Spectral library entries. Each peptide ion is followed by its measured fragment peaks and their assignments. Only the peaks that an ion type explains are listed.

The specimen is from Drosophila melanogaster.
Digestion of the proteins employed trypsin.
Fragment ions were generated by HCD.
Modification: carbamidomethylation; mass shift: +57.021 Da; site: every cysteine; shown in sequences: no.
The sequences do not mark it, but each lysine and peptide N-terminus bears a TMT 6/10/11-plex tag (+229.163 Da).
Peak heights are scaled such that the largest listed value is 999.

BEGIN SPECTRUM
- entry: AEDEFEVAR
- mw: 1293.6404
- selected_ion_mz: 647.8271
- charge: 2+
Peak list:
(102.055,256) [immonium E],
(112.087,120) [immonium R-NH3],
(120.081,652) [immonium F],
(158.093,377) [y1-NH3],
(175.119,999) [y1],
(227.066,136) [int(ED-H2O)],
(229.130,250) [y2-NH3],
(230.170,919) [intact tag],
(245.077,257) [int(ED)],
(246.156,203) [y2],
(249.123,110) [int(EF-CO)],
(259.108,72) [int(EF-H2O)],
(273.212,213) [a1],
(277.119,244) [int(EF)],
(301.207,181) [b1],
(345.225,257) [y3],
(356.108,108) [int(EDE-H2O)],
(374.119,201) [int(EDE)],
(402.254,122) [a2],
(406.162,110) [int(EFE)],
(430.250,205) [b2],
(521.189,123) [int(EDEF)],
(545.277,602) [b3],
(621.336,129) [y5],
(674.320,826) [b4],
(750.378,256) [y6],
(793.393,195) [a5],
(821.389,225) [b5],
(922.438,123) [a6],
(950.431,231) [b6]
END SPECTRUM
Certainty: firm

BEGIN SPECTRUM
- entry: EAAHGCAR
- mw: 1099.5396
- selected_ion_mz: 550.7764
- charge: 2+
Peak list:
(110.072,999) [immonium H],
(175.119,238) [y1],
(230.170,678) [intact tag],
(359.213,336) [b1],
(430.251,408) [b2],
(501.287,487) [b3],
(742.345,240) [y7]
END SPECTRUM
Certainty: good

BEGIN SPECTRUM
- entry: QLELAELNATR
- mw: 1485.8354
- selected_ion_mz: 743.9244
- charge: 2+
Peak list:
(112.087,113) [immonium R-NH3],
(158.093,245) [y1-NH3],
(175.119,801) [y1],
(186.087,82) [int(NA)],
(201.087,118) [int(AE)],
(215.140,145) [int(LE-CO)],
(228.135,91) [int(LN)],
(230.171,999) [intact tag],
(243.135,125) [int(LE)],
(259.140,126) [y2-NH3],
(314.172,71) [int(ELA)],
(330.234,291) [a1],
(347.205,66) [y3],
(358.229,550) [b1],
(443.319,66) [a2],
(444.222,76) [y4-NH3],
(471.314,160) [b2],
(572.362,91) [a3],
(574.333,284) [y5],
(600.357,458) [b3],
(713.442,346) [b4],
(735.416,86) [precursor-NH3^2],
(774.412,160) [y7],
(784.479,399) [b5],
(885.527,68) [a6],
(887.498,214) [y8],
(913.522,591) [b6],
(1016.540,220) [y9],
(1026.605,113) [b7],
(1129.624,369) [y10],
(1140.653,89) [b8]
END SPECTRUM
Certainty: firm

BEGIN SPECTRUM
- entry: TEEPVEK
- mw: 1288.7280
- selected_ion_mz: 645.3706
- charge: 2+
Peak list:
(230.170,999) [intact tag],
(303.223,185) [a1],
(326.172,97) [int(EPV)],
(331.218,228) [b1],
(376.276,236) [y1],
(432.266,152) [a2],
(460.261,340) [b2],
(505.318,207) [y2],
(561.308,261) [a3],
(589.305,266) [b3],
(686.354,93) [b4],
(701.441,238) [y4]
END SPECTRUM
Certainty: firm

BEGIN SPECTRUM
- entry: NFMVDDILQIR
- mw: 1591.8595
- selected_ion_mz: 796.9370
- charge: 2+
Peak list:
(101.071,95) [immonium Q],
(104.053,89) [immonium M],
(112.087,138) [immonium R-NH3],
(120.081,323) [immonium F],
(158.093,246) [y1-NH3],
(175.119,539) [y1],
(230.170,999) [intact tag],
(316.219,158) [a1],
(330.129,83) [int(VDD)],
(344.145,84) [int(DDI)],
(344.213,415) [b1],
(463.287,209) [a2],
(491.283,169) [b2],
(622.323,358) [b3],
(642.433,175) [y5],
(757.458,138) [y6],
(951.442,208) [b6]
END SPECTRUM
Certainty: firm